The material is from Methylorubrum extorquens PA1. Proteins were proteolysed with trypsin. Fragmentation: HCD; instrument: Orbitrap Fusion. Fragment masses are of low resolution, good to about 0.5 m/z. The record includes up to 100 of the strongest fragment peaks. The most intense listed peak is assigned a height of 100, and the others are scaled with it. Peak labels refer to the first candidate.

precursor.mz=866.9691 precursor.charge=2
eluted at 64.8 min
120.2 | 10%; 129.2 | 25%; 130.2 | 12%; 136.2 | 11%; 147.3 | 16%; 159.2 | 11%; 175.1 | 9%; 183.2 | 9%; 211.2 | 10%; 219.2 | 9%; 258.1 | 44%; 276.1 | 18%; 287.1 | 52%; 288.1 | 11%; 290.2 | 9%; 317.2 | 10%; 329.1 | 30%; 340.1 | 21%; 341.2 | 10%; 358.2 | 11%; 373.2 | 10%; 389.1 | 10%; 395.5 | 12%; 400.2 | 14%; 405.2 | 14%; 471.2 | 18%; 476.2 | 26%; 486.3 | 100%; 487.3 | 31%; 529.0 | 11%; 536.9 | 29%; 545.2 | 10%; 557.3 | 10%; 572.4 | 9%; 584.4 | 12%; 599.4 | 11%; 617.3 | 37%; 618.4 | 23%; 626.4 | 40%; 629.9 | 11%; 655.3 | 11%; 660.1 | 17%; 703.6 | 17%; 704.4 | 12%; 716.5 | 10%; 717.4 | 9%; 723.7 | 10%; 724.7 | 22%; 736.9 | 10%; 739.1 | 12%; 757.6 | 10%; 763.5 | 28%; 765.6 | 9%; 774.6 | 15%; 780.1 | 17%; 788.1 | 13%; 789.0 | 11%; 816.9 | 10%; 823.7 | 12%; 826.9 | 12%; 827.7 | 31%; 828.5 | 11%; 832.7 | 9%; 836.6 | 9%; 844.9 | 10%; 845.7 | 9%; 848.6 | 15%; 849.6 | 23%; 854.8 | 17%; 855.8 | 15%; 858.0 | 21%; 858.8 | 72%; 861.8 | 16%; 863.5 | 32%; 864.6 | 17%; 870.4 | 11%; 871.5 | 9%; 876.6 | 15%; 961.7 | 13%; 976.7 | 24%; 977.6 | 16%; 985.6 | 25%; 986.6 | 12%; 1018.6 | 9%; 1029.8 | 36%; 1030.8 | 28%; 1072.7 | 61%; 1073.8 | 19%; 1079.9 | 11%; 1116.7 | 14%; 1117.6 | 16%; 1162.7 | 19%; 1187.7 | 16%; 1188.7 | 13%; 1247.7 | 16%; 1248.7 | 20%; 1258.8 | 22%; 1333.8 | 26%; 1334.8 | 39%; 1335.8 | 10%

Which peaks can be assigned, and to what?
147.3 = y1 +K, 276.1 = y2 +E, 486.3 = y4 +PL, 617.3 = y5 +M, 716.5 = y6 +V, 863.5 = y7 +F, 976.7 = y8 +I, 1333.8 = y12, 788.1 = y14^2 +QI, 159.2 = b2 +TG, 287.1 = b3 +Q, 400.2 = b4 +I, 572.4 = b6 +GD, 870.4 = b9 +GKI, 1116.7 = b11 +FV, 1247.7 = b12 +M, 858.0 = precursor-18^2, 858.8 = precursor-17^2, 120.2 = immonium F, 487.3 = y4 isotope, 864.6 = y7 isotope, 977.6 = y8 isotope

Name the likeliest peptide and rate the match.
  TGQIGDGKIFVMPLEK | very high

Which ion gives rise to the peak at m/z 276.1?
m/z 276.1 is due to y2, that is, the last 2 residues (EK), charge 1+.

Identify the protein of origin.
Nitrogen regulatory protein P-II (glnK, A0A1S1P2Q9), residues 83 to 98.

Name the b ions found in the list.
b2, b3, b4, b6, b9, b11 and b12.

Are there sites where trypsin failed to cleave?
1; cleavage was missed after K8.